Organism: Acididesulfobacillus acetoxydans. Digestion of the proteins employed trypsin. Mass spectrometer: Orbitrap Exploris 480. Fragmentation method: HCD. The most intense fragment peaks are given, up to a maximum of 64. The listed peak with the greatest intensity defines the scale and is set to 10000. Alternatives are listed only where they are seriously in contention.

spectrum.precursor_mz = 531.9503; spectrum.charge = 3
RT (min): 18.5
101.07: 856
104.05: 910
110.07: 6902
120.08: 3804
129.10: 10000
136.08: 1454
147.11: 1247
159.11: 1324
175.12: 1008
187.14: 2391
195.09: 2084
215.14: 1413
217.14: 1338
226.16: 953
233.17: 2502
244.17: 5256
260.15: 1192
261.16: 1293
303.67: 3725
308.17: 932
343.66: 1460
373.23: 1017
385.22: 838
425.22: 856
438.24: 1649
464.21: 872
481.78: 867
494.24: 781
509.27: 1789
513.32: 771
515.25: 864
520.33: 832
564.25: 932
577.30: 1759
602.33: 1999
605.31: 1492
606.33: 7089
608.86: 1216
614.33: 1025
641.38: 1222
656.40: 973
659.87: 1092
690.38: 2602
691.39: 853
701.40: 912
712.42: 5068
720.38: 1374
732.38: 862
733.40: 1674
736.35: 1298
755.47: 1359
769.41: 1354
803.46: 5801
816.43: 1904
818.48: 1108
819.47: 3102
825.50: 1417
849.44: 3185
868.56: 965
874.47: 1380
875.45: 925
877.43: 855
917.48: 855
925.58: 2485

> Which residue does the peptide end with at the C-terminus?
Lysine, i.e. K.

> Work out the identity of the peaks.
| m/z | ion |
|---|---|
| 147.11 | y1 +K |
| 438.24 | y4 +GSF |
| 509.27 | y5 +A |
| 606.33 | y6 +P |
| 303.67 | y6^2 |
| 720.38 | y7 +N |
| 261.16 | b2 +IF |
| 732.38 | b6 |
| 874.47 | b8 +AA |
| 129.10 | y1-18 |
| 233.17 | a2 |
| 120.08 | imm. F |

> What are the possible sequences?
#1 IFVKDEAANPAGSFK (confidence 0.99)
Probable co-eluting peptide: HGIVLLGEPK [z=2] - b2 195.09, y2 244.17, b3 308.17, b5 520.33, y6 656.40, y7 755.47, b8 819.47, y8 868.56, y9 925.58